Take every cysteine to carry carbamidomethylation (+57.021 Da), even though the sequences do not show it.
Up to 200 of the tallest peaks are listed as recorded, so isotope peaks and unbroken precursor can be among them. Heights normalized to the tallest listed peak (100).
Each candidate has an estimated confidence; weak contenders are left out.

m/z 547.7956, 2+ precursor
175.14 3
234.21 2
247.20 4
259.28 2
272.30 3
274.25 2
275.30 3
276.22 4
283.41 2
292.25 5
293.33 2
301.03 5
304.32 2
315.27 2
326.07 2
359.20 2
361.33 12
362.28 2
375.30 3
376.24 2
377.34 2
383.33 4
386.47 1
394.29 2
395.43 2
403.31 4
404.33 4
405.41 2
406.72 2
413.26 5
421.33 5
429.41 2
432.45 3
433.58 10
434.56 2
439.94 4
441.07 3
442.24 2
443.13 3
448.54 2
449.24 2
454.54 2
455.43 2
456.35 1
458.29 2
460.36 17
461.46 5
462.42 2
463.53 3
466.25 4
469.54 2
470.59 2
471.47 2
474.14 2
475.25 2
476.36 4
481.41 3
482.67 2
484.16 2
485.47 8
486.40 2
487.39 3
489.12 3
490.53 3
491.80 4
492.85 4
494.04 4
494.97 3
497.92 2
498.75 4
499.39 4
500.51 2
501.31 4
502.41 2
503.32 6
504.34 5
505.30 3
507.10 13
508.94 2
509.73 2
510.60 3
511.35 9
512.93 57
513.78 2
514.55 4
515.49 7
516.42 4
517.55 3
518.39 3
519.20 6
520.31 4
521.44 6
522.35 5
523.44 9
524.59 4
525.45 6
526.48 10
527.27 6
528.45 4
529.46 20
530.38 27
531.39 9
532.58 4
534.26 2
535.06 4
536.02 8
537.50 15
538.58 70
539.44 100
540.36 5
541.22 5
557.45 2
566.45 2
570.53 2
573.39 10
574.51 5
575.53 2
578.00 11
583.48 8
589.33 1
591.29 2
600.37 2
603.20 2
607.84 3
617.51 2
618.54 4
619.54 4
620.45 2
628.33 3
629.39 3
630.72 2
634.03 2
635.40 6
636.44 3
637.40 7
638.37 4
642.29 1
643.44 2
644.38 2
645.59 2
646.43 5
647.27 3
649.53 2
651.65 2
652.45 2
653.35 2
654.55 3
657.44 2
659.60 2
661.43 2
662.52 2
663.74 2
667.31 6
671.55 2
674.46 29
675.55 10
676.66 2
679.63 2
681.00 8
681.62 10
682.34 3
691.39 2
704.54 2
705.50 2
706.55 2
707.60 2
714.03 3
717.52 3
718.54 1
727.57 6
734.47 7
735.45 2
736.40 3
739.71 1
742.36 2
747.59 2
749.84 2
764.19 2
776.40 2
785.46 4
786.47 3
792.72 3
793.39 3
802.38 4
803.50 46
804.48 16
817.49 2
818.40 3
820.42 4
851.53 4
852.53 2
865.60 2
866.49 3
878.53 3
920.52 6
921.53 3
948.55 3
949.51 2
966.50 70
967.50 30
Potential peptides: {"KYETLVGER": "confident"}
Mods: none | Calculated mass: 1093.5768 Da | Precursor mass error: -0.1 ppm | Intensity explained: 32% | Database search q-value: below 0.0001 | Precursor neutral mass: 1093.577 Da | Residues whose order the peaks leave open: G7-E8
What each peak is: y1 175.14, y3 361.33, y4 460.36, y5 573.39, y6 674.46, y7 803.50, y8 966.50, b2 292.25, b3 421.33, b5 635.40, b6 734.47, b8 920.52, y7-H2O 785.46, y8-H2O 948.55, p-H2O(2+) 538.58, y3 isotope 362.28, y4 isotope 461.46, b5 isotope 636.44, y6 isotope 675.55, b6 isotope 735.45, y7 isotope 804.48, b8 isotope 921.53, y8 isotope 967.50

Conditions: The sample derives from Magallana gigas. Sample conditions: material: gill mitochondria; extract: phosphoprotein-enriched mitochondrial proteins. The peptides come from proteins digested with trypsin. Low-resolution MS/MS; allow 0.5 m/z on fragment masses.